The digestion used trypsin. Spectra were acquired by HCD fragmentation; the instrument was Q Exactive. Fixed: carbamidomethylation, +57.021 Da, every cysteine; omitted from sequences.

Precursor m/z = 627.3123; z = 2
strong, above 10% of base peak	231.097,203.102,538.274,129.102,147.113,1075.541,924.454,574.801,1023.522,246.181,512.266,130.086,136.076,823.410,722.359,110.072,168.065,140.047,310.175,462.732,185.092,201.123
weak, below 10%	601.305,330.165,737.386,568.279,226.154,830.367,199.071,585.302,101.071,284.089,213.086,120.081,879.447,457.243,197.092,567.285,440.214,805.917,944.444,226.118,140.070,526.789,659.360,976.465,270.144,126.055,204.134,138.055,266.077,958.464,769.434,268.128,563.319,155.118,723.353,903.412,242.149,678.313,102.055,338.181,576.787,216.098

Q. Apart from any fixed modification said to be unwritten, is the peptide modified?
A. No, none.

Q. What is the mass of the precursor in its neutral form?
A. (m/z − 1.00728) × 2 = 1252.610 Da.

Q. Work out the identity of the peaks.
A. 147.113 -> y1+ | 310.175 -> y2+ | 457.243 -> y3+ | 585.302 -> y4+ | 722.359 -> y5+ | 823.410 -> y6+ | 924.454 -> y7+ | 462.732 -> y7++ | 1023.522 -> y8+ | 512.266 -> y8++ | 576.787 -> y9++ | 231.097 -> b2+ | 330.165 -> b3+ | 944.444 -> b8+ | 129.102 -> y1-H2O+ | 130.086 -> y1-NH3+ | 440.214 -> y3-NH3+ | 568.279 -> y4-NH3+ | 213.086 -> b2-H2O+ | 203.102 -> a2+ | 201.123 -> int(VT) | 101.071 -> immonium Q | 102.055 -> immonium E | 110.072 -> immonium H | 120.081 -> immonium F | 136.076 -> immonium Y

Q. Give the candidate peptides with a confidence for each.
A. TEVTTHQFYK
Reliability: near certain